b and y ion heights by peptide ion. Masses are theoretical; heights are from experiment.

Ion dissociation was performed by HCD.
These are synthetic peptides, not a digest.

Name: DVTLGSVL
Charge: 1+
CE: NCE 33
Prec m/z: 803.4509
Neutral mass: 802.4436
m/z	Intensity	label
215.103	0.362	b2
231.170	0.138	y2
316.150	1.000	b3
429.234	0.149	b4
486.256	0.255	b5
573.288	0.181	b6

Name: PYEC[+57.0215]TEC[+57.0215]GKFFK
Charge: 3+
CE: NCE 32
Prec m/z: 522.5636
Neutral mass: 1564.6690
m/z	Intensity	label
147.113	0.920	y1
261.123	0.660	b2
294.181	0.460	y2
313.687	0.070	y5 2+
390.166	0.510	b3
393.702	0.260	y6 2+
441.250	0.490	y3
508.747	0.120	y8 2+
550.197	0.330	b4
569.345	0.100	y4
588.762	0.680	y9 2+
626.366	0.640	y5
636.755	0.190	b10 2+
651.244	0.120	b5
653.284	0.570	y10 2+
734.815	0.680	y11 2+
780.287	0.100	b6
786.397	1.000	y6
915.439	0.330	y7
1016.487	0.390	y8
1125.434	0.050	b9
1176.518	0.310	y9
1305.560	0.040	y10

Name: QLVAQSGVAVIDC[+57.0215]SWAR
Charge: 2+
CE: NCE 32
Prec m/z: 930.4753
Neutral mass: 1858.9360
m/z	Intensity	label
175.119	0.190	y1
242.150	0.900	b2
246.156	0.100	y2
341.218	0.750	b3
412.255	0.240	b4
432.235	0.060	y3
519.267	0.100	y4
540.314	0.050	b5
627.346	0.040	b6
679.298	0.770	y5
684.367	0.040	b7
783.436	0.040	b8
794.325	0.440	y6
854.473	0.030	b9
907.409	0.620	y7
1006.477	0.470	y8
1077.515	0.990	y9
1176.583	0.190	y10
1233.604	0.690	y11
1320.636	1.000	y12
1448.695	0.350	y13
1519.732	0.650	y14
1618.801	0.210	y15

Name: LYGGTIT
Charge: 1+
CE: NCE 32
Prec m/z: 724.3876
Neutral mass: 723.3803
m/z	Intensity	label
233.150	0.435	y2
277.155	1.000	b2
334.176	0.283	b3
391.198	0.239	b4
492.245	0.739	b5
605.329	0.130	b6
611.304	0.087	y6

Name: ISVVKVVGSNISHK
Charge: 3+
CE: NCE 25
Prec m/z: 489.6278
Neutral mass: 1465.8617
m/z	Intensity	label
147.113	0.030	y1
201.123	0.150	b2
284.172	0.010	y2
300.192	0.010	b3
371.204	0.050	y3
371.696	0.020	y7 2+
399.260	0.020	b4
421.230	0.020	y8 2+
470.764	0.010	y9 2+
484.288	0.060	y4
534.812	0.100	y10 2+
584.346	0.190	y11 2+
598.331	0.030	y5
626.424	0.020	b6
633.880	0.480	y12 2+
677.396	1.000	y13 2+
685.363	0.020	y6
742.384	0.100	y7
841.453	0.070	y8
940.521	0.050	y9
983.588	0.020	b10

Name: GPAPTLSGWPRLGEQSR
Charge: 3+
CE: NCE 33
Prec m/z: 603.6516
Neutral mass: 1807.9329
m/z	Intensity	label
155.081	0.280	b2
175.119	0.040	y1
226.119	0.110	b3
390.210	0.020	y3
471.759	0.030	y8 2+
564.799	0.020	y9 2+
593.310	0.090	y10 2+
636.826	0.270	y11 2+
689.358	0.010	y6
693.368	0.290	y12 2+
743.892	0.360	y13 2+
792.418	1.000	y14 2+
827.937	0.320	y15 2+

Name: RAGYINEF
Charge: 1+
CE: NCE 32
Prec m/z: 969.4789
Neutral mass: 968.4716
m/z	Intensity	label
228.146	0.260	b2
409.172	0.140	y3
448.230	0.290	b4
561.314	0.210	b5
675.357	0.500	b6
804.400	1.000	b7

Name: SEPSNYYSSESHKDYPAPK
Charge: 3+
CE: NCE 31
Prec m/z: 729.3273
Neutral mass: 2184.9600
m/z	Intensity	label
147.113	0.117	y1
217.082	0.650	b2
244.166	0.817	y2
315.203	0.067	y3
412.255	0.250	y4
478.253	0.050	y8 2+
521.769	0.167	y9 2+
575.319	0.350	y5
629.807	0.067	y11 2+
673.323	0.433	y12 2+
690.346	0.167	y6
754.854	0.650	y13 2+
818.441	0.100	y7
836.386	0.300	y14 2+
893.408	0.483	y15 2+
936.924	0.933	y16 2+
955.500	0.067	y8
985.450	1.000	y17 2+
1042.532	0.117	y9
1258.606	0.117	y11
1345.638	0.167	y12
1508.702	0.100	y13

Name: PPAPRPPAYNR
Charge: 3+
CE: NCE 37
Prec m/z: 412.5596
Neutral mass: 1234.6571
m/z	Intensity	label
175.119	0.340	y1
195.113	0.100	b2
260.156	0.010	b5 2+
266.150	0.050	b3
289.162	0.030	y2
310.661	0.070	y5 2+
359.188	0.350	y6 2+
437.238	0.020	y7 2+
452.225	0.040	y3
485.764	0.460	y8 2+
519.304	0.050	b5
521.283	0.380	y9 2+
523.262	0.060	y4
569.809	1.000	y10 2+
620.315	0.200	y5
717.368	0.870	y6

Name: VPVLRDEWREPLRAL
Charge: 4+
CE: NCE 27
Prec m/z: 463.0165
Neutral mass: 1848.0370
m/z	Intensity	label
197.128	0.010	b2
518.623	0.060	y12 3+
520.804	0.070	y8 2+
551.646	0.200	y13 3+
569.377	0.010	y5
583.997	1.000	y14 3+
585.325	0.020	y9 2+